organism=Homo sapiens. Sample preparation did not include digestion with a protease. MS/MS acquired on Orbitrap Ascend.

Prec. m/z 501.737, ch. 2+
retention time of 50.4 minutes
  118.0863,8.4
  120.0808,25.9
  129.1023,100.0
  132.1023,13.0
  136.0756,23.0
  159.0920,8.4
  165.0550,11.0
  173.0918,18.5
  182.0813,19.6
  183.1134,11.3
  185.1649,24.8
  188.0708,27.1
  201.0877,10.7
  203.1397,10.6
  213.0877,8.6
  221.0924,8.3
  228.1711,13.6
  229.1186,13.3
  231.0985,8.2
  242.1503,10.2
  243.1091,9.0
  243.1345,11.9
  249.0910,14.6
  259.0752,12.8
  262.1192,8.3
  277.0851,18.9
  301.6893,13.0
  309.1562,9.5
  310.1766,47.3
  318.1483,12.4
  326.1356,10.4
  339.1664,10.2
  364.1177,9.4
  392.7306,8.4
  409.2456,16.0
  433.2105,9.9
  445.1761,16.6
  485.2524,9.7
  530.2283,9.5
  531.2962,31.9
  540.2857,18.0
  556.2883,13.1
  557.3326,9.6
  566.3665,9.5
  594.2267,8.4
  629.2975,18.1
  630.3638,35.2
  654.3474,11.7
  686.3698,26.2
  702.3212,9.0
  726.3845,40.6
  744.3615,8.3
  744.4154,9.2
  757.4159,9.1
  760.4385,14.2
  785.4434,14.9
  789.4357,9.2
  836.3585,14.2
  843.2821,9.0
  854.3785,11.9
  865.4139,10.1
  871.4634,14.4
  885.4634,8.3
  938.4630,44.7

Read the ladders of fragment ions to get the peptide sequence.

The precursor appears at m/z 501.737 with charge 2+; its neutral mass is 1001.459 Da.

y-ion ladder, read starting at the C-terminus, from H2O plus a proton (19.018):
y1 182.0813: +163.0635 = Y
y2 310.1766: +128.0953 = K
y3 409.2456: +99.0690 = V
y4 540.2857: +131.0401 = M
y 726.3845: +186.0988 = perhaps W, or S + V (order unknown)
End of the y ladder to MH+: 276.08 = perhaps E + M(+15.99) (order unknown)

b ladder, starting at 1.007 for a proton, read from the N-terminus:
b2 277.0851: +276.0778 = perhaps E + M(+15.99) (order unknown)
b3 364.1177: +87.0326 = S
b5 594.2267: +230.1090 = perhaps E + T, or M + V (order unknown)
MH+ - H2O - last b ion: 390.23 = an unread stretch

b 364.1177 plus y 540.2857 differs from the neutral mass plus two protons by 99.07 = V

Result: {276.0778}SVMVKY, incomplete where a mass is shown.

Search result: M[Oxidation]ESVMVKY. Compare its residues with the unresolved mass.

276.0778 = M[Oxidation]E (calculated 276.078)
The peptide's calculated mass is 1001.456 Da.

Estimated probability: 0.99
Explained peaks: y2 (310.1766), y6 (726.3845), Y immonium (136.0756), y1 (182.0813), b2 (277.0851), b6-CH4SO (629.2975), y4 (540.2857), b4-H2O (445.1761), y3 (409.2456), a2 (249.0910), b2-H2O (259.0752), internal-SVM (318.1483), b5-CH4SO (530.2283), b3 (364.1177), b2-CH4SO (213.0877), b5 (594.2267)